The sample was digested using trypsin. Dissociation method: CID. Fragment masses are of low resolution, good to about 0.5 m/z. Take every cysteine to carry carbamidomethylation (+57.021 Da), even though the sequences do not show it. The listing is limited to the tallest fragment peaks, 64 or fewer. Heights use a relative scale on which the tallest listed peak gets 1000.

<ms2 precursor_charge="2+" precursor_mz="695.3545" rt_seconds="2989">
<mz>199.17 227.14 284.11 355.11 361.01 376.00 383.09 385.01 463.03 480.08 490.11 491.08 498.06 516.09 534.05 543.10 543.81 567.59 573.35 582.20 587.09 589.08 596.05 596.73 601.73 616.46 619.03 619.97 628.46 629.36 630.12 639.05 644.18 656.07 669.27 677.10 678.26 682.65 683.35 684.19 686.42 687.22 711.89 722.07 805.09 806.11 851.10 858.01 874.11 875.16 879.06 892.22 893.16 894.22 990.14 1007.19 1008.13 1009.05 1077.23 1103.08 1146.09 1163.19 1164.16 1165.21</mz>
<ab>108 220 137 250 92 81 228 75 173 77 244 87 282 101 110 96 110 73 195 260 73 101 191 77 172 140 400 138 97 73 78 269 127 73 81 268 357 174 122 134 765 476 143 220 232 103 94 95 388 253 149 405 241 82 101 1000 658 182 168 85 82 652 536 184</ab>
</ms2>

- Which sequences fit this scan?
  LLGVDSWENTQK
Posterior probability: 0.99

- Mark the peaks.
  227.14 (b_2) | 284.11 (b_3) | 355.11 (a_4) | 376.00 (y_3) | 383.09 (b_4) | 480.08 (b_5-H2O) | 490.11 (y_4) | 491.08 (y_4 isotope) | 498.06 (b_5) | 582.20 (y_10++) | 619.03 (y_5) | 619.97 (y_5 isotope) | 686.42 (p-H2O++) | 805.09 (y_6) | 806.11 (y_6 isotope) | 892.22 (y_7) | 893.16 (y_7 isotope) | 990.14 (y_8-NH3) | 1007.19 (y_8) | 1008.13 (y_8 isotope) | 1163.19 (y_10) | 1164.16 (y_10 isotope)

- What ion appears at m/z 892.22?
  Ion: y_7. m/z: 892.22. Corresponds to the last 7 residues (SWENTQK), charge 1+.

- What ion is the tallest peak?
  m/z 1007.19 is assigned as y_8, that is, the last 8 residues (DSWENTQK), charge 1+.